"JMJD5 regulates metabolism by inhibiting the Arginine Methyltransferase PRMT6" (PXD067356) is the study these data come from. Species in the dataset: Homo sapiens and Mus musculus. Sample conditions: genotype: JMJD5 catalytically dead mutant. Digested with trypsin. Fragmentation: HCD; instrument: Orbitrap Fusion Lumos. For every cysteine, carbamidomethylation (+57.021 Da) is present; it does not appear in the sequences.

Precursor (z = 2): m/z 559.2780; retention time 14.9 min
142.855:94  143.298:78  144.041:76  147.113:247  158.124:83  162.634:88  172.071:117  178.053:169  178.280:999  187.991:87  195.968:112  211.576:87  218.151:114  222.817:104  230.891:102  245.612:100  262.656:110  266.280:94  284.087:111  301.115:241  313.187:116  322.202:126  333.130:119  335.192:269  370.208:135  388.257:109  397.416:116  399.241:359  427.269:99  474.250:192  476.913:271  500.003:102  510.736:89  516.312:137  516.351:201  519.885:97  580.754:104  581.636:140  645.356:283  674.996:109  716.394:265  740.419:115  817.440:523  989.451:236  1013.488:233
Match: NGETAEQLQK - near certain
PTMs: none
Molecular formula: C45H76N14O19
Calculated mass: 1116.5411 Da
Precursor error: +0.3 ppm
Organism: Homo sapiens
Precursor neutral mass: 1116.541 Da
Residues whose order the peaks leave open: N1-G2, L8-Q9
Ion assignments: 147.11 = y1 +K | 388.26 = y3 +LQ | 516.31 = y4 +Q | 645.36 = y5 +E | 716.39 = y6 +A | 817.44 = y7 +T | 172.07 = b2 +NG | 301.12 = b3 +E | 284.09 = b3-NH3 | 370.21 = internal QLQ